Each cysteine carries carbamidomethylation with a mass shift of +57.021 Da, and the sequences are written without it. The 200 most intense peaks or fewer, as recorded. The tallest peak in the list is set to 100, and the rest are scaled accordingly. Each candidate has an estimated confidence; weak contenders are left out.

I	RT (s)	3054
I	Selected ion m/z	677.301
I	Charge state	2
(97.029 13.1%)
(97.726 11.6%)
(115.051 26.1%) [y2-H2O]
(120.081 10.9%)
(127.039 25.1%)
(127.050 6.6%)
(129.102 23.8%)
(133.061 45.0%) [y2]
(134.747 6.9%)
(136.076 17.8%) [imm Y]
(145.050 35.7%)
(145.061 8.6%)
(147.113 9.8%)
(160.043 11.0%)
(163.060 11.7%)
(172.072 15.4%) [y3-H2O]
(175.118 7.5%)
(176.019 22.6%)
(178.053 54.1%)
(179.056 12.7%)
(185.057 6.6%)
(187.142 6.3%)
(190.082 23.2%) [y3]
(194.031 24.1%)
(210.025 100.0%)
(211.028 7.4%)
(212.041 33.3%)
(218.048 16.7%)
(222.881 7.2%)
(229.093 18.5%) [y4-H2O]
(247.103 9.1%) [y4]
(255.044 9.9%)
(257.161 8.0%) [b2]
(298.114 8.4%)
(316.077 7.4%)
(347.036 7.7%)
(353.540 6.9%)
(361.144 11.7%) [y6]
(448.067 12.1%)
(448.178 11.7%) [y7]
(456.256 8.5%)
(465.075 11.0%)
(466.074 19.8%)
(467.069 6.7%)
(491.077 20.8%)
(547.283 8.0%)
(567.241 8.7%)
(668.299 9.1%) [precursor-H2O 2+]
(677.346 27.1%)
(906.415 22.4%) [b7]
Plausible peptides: {"KQYEDELSGGGGGG": "90%"}
Mods: none
Chemical formula: C55H84N16O24
Calculated mass: 1352.5844 Da
Neutral mass: 1352.587 Da
Residues the ladder does not order: K1-Q2, Y3-L7

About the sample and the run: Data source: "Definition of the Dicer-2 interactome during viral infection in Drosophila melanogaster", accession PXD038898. Origin (species): Drosophila melanogaster. The sample: material: whole adult flies; extract: anti-GFP immunoprecipitate. Digestion: trypsin. The spectra were recorded on Q Exactive.